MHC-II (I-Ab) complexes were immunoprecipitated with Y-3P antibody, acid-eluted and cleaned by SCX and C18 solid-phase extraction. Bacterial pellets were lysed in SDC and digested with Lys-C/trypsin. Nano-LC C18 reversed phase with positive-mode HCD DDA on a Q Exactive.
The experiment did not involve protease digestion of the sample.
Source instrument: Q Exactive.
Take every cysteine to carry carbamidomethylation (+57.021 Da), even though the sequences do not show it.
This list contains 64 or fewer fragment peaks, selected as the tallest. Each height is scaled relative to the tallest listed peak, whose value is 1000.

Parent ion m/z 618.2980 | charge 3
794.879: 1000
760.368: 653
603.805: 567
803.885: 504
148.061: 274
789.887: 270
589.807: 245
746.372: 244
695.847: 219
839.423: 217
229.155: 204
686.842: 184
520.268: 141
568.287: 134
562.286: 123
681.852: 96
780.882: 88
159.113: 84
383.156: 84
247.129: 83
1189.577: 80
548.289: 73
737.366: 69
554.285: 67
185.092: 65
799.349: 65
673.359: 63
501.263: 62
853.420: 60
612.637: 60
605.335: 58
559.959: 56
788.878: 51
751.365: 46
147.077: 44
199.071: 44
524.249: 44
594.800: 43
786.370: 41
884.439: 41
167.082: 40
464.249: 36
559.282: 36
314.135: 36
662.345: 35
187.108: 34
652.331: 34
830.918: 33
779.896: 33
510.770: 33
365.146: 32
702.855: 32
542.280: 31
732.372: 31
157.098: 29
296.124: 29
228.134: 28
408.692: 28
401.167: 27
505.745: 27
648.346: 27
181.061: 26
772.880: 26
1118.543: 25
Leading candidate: DRNRPYVFSAPSESVE [99%]
Formula: C80H121N23O28; Theoretical neutral mass: 1851.8751 Da; Explained intensity: 60%; Backbone bonds with an ion: 8 of 15; From protein: Paired-Ig-like receptor A2 (Pira2, F8VQ94); Location: 201-216; Taxon: Mus musculus
Fragment annotation:
794.879: 1000 b14-H2O²⁺
760.368: 653 b13²⁺
603.805: 567 b10²⁺
803.885: 504 b14²⁺
148.061: 274 y1
789.887: 270 unassigned
589.807: 245 unassigned
746.372: 244 unassigned
695.847: 219 b12²⁺
839.423: 217 unassigned
229.155: 204 unassigned
686.842: 184 b12-H2O²⁺
520.268: 141 unassigned
568.287: 134 b9²⁺
562.286: 123 unassigned
681.852: 96 unassigned
780.882: 88 unassigned
159.113: 84 int(SV-CO)
383.156: 84 unassigned
247.129: 83 y2
1189.577: 80 b10-NH3
548.289: 73 unassigned
737.366: 69 unassigned
554.285: 67 unassigned
185.092: 65 int(PS)
799.349: 65 unassigned
673.359: 63 unassigned
501.263: 62 unassigned
853.420: 60 b15²⁺
612.637: 60 unassigned
605.335: 58 unassigned
559.959: 56 unassigned
788.878: 51 unassigned
751.365: 46 b13-H2O²⁺
147.077: 44 unassigned
199.071: 44 unassigned
524.249: 44 unassigned
594.800: 43 b10-H2O²⁺
786.370: 41 unassigned
884.439: 41 b7-NH3
167.082: 40 int(PS-H2O)
464.249: 36 unassigned
559.282: 36 b9-H2O²⁺
314.135: 36 int(PSE)
662.345: 35 unassigned
187.108: 34 int(SV)
652.331: 34 b11²⁺
830.918: 33 unassigned
779.896: 33 unassigned
510.770: 33 unassigned
365.146: 32 unassigned
702.855: 32 unassigned
542.280: 31 b4
732.372: 31 unassigned
157.098: 29 int(PS-CO)
296.124: 29 int(PSE-H2O)
228.134: 28 unassigned
408.692: 28 unassigned
401.167: 27 int(PSES)
505.745: 27 unassigned
648.346: 27 unassigned
181.061: 26 unassigned
772.880: 26 unassigned
1118.543: 25 b9-NH3